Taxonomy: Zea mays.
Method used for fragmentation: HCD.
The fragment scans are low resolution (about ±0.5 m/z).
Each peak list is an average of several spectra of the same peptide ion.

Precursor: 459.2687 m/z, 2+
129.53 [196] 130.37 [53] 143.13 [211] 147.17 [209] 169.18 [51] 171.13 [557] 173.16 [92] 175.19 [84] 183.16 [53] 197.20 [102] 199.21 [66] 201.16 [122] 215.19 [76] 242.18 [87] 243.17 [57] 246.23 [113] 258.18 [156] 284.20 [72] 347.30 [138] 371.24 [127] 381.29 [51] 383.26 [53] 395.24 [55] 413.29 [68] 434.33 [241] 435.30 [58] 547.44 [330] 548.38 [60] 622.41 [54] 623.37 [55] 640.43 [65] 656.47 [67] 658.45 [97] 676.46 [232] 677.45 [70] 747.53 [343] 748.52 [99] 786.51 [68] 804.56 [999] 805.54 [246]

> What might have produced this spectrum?
LGAELSTVK, probability 99%

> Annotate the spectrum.
a2	143.13
y1	147.17
b2	171.13
b3	242.18
y2	246.23
y3	347.30
b4	371.24
y4	434.33
y4 iso1	435.30
y5	547.44
y5 iso1	548.38
y6-H2O	658.45
y6	676.46
y6 iso1	677.45
y7	747.53
y7 iso1	748.52
y8-H2O	786.51
y8	804.56
y8 iso1	805.54

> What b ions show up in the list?
b2, b3 and b4.

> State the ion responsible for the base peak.
m/z 804.56 is y8: the last 8 residues (GAELSTVK), charge 1+.